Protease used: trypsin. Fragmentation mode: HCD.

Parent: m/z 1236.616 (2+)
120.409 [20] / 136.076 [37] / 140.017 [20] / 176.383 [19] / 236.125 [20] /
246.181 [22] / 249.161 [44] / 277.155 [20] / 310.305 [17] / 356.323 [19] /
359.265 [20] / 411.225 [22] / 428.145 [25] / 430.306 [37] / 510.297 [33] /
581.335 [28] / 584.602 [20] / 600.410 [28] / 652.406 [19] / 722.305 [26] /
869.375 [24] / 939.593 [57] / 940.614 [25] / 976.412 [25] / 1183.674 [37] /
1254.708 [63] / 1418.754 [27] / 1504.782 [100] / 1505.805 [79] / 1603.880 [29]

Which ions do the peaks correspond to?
{"246.181": "y2+ +VK", "359.265": "y3+ +I", "430.306": "y4+ +A", "600.410": "y6+ +AV", "939.593": "y9+ +PLE", "1183.674": "y11+ +DE", "1254.708": "y12+ +A", "1504.782": "y14+ +SY", "1603.880": "y15+ +V", "277.155": "b2+ +YL", "722.305": "b6+", "869.375": "b7+ +F", "249.161": "a2+", "411.225": "internal PLEA", "510.297": "internal PLEAV", "581.335": "internal PLEAVA", "136.076": "immonium Y"}

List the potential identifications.
YLENSDFVSYADEPLEAVAIVK
P(correct): 0.99

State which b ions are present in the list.
b2, b6 and b7.

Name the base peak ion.
m/z 1504.782 is due to y14+, that is, the last 14 residues (SYADEPLEAVAIVK), charge 1+.

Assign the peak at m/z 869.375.
The identity of the m/z 869.375 peak is b7+: the first 7 residues (YLENSDF), charge 1+.